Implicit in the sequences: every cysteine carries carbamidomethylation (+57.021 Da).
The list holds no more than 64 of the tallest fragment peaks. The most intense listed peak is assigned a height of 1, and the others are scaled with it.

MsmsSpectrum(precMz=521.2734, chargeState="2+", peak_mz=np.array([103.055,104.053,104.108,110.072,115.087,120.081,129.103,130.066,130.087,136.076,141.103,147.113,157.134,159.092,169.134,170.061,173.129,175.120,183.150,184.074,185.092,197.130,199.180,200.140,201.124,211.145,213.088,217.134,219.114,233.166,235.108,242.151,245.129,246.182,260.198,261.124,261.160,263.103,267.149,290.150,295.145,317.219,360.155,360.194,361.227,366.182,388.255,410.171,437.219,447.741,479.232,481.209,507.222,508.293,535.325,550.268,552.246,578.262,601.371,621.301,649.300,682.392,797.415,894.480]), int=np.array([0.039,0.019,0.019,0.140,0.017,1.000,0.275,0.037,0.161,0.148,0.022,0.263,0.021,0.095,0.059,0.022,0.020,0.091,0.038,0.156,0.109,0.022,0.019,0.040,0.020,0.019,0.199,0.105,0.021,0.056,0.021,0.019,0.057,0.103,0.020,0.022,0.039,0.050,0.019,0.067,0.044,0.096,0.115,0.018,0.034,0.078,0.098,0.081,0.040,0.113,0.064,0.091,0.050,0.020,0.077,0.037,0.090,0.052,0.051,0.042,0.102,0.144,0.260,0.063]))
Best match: FPDFFAAVK (confidence 0.99)
Mods: none
Molecular formula: C53H72N10O12
Error: -0.8 ppm
Bonds covered: 8 of 8
Organism: Neurospora crassa
Precursor neutral mass: 1040.532 Da
Order not shown by the fragments: none
Fragment ions: 120.081 (immonium F), 129.103 (y1-H2O), 130.087 (y1-NH3), 147.113 (y1), 185.092 (PD-CO internal), 213.088 (PD internal), 217.134 (a2), 219.114 (FA internal), 235.108 (DF-CO internal), 242.151 (AAV internal), 245.129 (b2), 246.182 (y2), 263.103 (DF internal), 267.149 (FF-CO internal), 290.150 (FAA internal), 295.145 (FF internal), 317.219 (y3), 360.155 (b3), 366.182 (FFA internal), 388.255 (y4), 410.171 (DFF internal), 437.219 (FFAA internal), 447.741 (y8^2+), 479.232 (a4), 481.209 (DFFA internal), 507.222 (b4), 535.325 (y5), 578.262 (PDFFA internal), 649.300 (PDFFAA internal), 682.392 (y6), 797.415 (y7), 894.480 (y8)

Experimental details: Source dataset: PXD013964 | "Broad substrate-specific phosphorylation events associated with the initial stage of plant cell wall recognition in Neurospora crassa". The biological source of the sample is Neurospora crassa. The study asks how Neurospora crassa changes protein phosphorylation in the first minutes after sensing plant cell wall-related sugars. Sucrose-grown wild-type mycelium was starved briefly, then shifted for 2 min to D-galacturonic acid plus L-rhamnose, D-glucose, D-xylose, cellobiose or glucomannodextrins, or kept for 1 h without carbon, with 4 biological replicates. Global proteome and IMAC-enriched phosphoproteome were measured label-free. Experimental condition: strain: FGSC 2489; genotype: wild type; medium: Vogel's salts, pre-grown on 2% sucrose; treatment: D-xylose; dose: 2 mM; time: 2 minute. Proteins were proteolysed with trypsin. Instrument used: Q Exactive.